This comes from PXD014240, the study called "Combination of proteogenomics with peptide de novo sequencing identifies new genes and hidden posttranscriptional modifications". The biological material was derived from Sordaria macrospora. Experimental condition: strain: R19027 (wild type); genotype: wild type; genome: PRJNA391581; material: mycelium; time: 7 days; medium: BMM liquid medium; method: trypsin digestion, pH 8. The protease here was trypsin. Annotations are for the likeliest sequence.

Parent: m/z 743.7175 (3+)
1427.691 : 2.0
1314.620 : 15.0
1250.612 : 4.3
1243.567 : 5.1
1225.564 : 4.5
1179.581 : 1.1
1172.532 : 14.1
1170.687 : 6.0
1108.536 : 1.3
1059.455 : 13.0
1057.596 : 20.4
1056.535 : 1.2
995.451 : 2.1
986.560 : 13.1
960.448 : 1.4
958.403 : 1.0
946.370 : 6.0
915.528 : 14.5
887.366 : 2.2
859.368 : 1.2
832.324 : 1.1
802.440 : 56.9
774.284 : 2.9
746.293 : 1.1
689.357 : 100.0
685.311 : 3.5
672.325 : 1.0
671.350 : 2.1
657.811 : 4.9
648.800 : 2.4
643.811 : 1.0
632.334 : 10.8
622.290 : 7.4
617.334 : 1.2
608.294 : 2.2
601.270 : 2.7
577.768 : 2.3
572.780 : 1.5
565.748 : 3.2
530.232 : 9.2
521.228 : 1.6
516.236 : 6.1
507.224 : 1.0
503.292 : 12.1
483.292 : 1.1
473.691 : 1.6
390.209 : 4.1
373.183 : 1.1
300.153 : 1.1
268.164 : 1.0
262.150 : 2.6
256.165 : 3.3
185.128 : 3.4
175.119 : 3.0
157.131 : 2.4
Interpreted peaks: 175.12 [y1 +R]; 262.15 [y2 +S]; 390.21 [y3 +Q]; 503.29 [y4 +I]; 632.33 [y5 +E]; 689.36 [y6 +G]; 802.44 [y7 +L]; 915.53 [y8 +I]; 986.56 [y9 +A]; 1057.60 [y10 +A]; 1170.69 [y11 +L]; 832.32 [b7]; 946.37 [b8 +N]; 473.69 [b8^2+]; 1059.46 [b9 +I]; 530.23 [b9^2+]; 1172.53 [b10 +L]; 1243.57 [b11 +A]; 622.29 [b11^2+]; 1314.62 [b12 +A]; 657.81 [b12^2+]; 1427.69 [b13 +I]; 373.18 [y3-NH3]; 671.35 [y6-H2O]; 672.33 [y6-NH3]; 268.16 [b3-H2O]; 521.23 [b9-H2O^2+]; 1108.54 [b10-CH4SO]; 577.77 [b10-H2O^2+]; 1179.58 [b11-CH4SO]; 1225.56 [b11-H2O]; 1250.61 [b12-CH4SO]; 648.80 [b12-H2O^2+]; 185.13 [int. LA]; 256.17 [int. LAA]; 300.15 [int. LGE]
Proposed peptide: ATLDM[+15.9949]HM[+15.9949]NILAAILGEIQSR
Confidence: secure
Modifications: oxidation on M5 and oxidation on M7 | Elemental formula: C94H161N27O31S2 | Calculated monoisotopic mass: 2228.1293 Da | Precursor error: +0.6 ppm | Matched intensity: 90% | Cleavages seen: 13 of 19 | Protein's organism: Sordaria macrospora | Observed mass: 2228.131 Da | Order not fixed by the main ion series: A1-M7